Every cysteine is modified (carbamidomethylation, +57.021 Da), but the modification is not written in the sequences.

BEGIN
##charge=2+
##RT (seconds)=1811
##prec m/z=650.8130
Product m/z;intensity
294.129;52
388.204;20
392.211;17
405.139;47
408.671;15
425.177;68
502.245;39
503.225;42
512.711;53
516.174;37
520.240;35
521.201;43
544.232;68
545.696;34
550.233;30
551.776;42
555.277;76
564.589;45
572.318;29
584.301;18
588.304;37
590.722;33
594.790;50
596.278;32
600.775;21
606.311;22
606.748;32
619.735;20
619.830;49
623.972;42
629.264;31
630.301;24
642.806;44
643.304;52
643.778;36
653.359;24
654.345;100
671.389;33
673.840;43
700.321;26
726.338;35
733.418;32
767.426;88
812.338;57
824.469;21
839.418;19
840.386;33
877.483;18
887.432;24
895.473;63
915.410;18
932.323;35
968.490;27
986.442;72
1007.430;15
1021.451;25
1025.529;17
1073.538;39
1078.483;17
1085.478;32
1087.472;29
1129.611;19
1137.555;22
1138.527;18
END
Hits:
- EM[+15.9949]EQIVYSGTK, 0.90
PTMs: oxidation on M2
Molecular formula: C55H89N13O21S
Theoretical neutral mass: 1299.6017 Da
Precursor error: +7.5 ppm
Intensity explained: 18%
Bonds covered: 5 of 10
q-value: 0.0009
Precursor neutral mass: 1299.611 Da
Annotated peaks: 392.211 y4, 516.174 b4-H2O, 555.277 y5, 629.264 b5-H2O, 654.345 y6, 767.426 y7, 877.483 y8-H2O, 895.473 y8

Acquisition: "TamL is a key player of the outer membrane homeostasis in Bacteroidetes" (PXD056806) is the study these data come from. Species of origin: Flavobacterium johnsoniae. Experimental condition: medium: CYE medium. Cleavage enzyme: trypsin. Instrument | timsTOF Pro.